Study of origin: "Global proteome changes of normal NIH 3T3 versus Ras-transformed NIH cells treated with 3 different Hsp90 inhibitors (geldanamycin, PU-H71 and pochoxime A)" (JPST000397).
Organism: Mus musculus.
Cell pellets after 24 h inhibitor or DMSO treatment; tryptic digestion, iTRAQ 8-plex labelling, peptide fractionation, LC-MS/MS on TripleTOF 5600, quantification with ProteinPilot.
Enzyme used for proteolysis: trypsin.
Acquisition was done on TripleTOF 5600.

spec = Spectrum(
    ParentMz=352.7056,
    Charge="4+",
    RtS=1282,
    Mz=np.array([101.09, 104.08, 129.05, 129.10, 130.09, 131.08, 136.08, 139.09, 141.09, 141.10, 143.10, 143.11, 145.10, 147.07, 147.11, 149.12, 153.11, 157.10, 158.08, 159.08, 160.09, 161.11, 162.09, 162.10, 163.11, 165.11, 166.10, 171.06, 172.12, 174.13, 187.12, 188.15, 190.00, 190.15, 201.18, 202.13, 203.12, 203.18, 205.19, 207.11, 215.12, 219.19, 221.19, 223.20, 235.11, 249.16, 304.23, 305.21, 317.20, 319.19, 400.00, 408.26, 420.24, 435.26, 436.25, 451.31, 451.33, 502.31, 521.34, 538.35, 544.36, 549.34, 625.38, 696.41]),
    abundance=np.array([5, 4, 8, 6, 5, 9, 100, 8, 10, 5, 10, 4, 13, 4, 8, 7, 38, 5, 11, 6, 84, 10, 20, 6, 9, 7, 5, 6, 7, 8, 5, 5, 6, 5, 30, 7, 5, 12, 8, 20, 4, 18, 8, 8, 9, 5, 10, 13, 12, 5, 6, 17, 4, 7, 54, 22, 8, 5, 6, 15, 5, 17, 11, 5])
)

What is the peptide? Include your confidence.
[+304.2054]-MIYASSK[+304.2054] [99%]

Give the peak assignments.
Imm-Y: 136.08
b1: 436.25
y1: 451.31
b2: 549.34
a1: 408.26
y2: 538.35
y3: 625.38
a2: 521.34
y4: 696.41